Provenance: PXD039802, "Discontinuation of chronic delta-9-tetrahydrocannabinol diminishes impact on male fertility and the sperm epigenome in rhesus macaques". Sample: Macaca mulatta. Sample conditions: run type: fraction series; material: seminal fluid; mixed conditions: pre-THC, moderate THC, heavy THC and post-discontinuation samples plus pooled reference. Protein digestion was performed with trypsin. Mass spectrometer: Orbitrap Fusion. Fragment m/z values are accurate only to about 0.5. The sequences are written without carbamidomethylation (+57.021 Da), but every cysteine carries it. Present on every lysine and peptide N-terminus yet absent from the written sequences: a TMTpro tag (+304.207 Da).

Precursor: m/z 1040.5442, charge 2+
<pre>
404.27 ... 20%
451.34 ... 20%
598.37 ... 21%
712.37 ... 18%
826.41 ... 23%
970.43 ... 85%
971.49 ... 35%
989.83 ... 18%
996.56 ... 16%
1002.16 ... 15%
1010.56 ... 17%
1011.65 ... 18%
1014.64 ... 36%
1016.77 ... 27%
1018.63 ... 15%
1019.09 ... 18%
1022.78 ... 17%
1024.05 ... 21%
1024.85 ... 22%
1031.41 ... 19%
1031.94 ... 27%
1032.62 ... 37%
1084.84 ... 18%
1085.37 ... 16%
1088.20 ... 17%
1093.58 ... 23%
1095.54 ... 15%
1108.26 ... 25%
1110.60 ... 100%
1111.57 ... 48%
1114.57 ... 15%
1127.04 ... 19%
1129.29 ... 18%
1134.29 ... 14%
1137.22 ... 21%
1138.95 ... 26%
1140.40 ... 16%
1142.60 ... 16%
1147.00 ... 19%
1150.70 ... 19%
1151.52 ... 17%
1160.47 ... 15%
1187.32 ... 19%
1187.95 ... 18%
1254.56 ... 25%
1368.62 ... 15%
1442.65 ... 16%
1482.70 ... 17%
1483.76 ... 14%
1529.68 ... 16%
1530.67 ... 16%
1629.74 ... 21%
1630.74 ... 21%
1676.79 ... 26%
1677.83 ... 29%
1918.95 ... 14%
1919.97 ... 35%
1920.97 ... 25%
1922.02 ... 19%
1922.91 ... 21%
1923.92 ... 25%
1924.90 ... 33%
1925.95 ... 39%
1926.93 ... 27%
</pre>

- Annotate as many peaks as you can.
  y1 (451.34) | y2 (598.37) | y3 (712.37) | y4 (826.41) | y7 (1110.60) | y10 (1442.65) | y11 (1529.68) | y12 (1676.79) | b1 (404.27) | b6 (970.43) | b9 (1254.56) | b10 (1368.62) | b11 (1482.70) | b12 (1629.74) | y7-NH3 (1093.58) | parent-H2O++ (1031.41) | b6 13C (971.49) | y7 13C (1111.57) | b11 13C (1483.76) | y11 13C (1530.67) | b12 13C (1630.74) | y12 13C (1677.83)

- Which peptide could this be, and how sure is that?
  VFSGCDGNLNNFK
Confidence: confident

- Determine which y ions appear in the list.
  y1, y2, y3, y4, y7, y10, y11 and y12.